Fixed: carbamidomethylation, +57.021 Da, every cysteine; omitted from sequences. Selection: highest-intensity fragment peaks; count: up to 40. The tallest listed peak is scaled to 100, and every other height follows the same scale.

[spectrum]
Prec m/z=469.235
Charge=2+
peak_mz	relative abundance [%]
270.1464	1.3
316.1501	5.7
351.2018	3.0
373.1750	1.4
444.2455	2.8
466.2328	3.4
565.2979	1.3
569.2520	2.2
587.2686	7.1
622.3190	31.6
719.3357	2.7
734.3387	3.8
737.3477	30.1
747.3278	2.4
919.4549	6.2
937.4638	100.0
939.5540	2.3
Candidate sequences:
* K(+72.02)DGVDFGK (prob. 75%)
Fragment ions:
ion	m/z
y3	351.2018
y4	466.2328
y5	565.2979
y6	622.3190
y7	737.3477
b2	316.1501
b3	373.1750
b5	587.2686
b6	734.3387
y7-H2O	719.3357
b5-H2O	569.2520
p	937.4638

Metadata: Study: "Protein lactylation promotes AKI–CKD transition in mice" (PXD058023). Species sampled: Mus musculus. Conditions of this sample: material: kidney. Digest: trypsin. MS instrument: timsTOF Pro. The software merged each recognised isotope cluster into one peak at charge 1.